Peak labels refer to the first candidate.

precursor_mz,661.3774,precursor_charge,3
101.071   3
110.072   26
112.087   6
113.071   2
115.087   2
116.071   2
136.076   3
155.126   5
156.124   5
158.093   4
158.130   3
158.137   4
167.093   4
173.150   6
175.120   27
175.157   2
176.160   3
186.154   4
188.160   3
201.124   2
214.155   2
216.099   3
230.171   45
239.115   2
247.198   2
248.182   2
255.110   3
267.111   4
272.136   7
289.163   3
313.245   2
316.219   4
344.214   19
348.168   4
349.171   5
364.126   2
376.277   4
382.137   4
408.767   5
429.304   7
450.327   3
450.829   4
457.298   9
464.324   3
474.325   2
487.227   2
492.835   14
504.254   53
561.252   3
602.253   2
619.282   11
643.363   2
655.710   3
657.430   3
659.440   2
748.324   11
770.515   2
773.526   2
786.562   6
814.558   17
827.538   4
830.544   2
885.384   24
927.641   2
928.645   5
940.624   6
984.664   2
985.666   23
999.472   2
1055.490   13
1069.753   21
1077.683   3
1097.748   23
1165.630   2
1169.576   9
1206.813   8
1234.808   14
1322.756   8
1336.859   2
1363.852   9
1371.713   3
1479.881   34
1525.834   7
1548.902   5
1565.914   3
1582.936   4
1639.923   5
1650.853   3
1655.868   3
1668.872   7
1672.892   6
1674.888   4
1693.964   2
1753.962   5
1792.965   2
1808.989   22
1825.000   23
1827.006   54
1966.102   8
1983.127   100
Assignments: 175.120 is y1+ +R; 289.163 is y2+ +N; 504.254 is y4+ +SQ; 619.282 is y5+ +D; 748.324 is y6+ +E; 885.384 is y7+ +H; 1055.490 is y9+ +GI; 1525.834 is y11+ +K(tmt)L; 344.214 is b1+ +(tmt)-N; 457.298 is b2+ +I; 814.558 is b3+ +K(tmt); 927.641 is b4+ +L; 464.324 is b4++; 984.664 is b5+ +G; 492.835 is b5++; 1097.748 is b6+ +I; 1234.808 is b7+ +H; 1363.852 is b8+ +E; 1565.914 is b10+ +DS; 1693.964 is b11+ +Q; 158.093 is y1-NH3+; 272.136 is y2-NH3+; 487.227 is y4-NH3+; 602.253 is y5-NH3+; 316.219 is a1+; 429.304 is a2+; 786.562 is a3+; 1069.753 is a6+; 1206.813 is a7+; 655.710 is prec-NH3+++; 364.126 is internal HED-H2O; 382.137 is internal HED; 101.071 is imm(Q); 110.072 is imm(H); 112.087 is imm(R-NH3); 230.171 is cleaved tag
Likeliest peptide: (tmt)-NIK(tmt)LGIHEDSQNR, 0.99
PTMs: a TMT 6/10/11-plex tag on the N-terminus and a TMT 6/10/11-plex tag on K3 | Chemical formula: C79[13C]8H146N24[15N]2O26 | Intensity explained: 47% | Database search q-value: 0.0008 | Species: Homo sapiens | Precursor neutral mass: 1981.110 Da

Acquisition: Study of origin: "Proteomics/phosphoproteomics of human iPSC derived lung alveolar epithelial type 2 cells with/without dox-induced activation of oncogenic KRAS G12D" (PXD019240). The analysed material came from Homo sapiens. Experimental condition: strain: iPSC line with NKX2-1 GFP and SFTPC tdTomato reporters; material: iPSC-derived alveolar epithelial type 2 cells; genotype: doxycycline-inducible KRAS G12D in AAVS1; extract: whole proteome; tmt mix: doxycycline vs vehicle. Proteins were cut into peptides with trypsin. The measurements were made on Q Exactive HF-X. Fragment peaks have been charge-reduced to 1+ wherever their charge could be determined.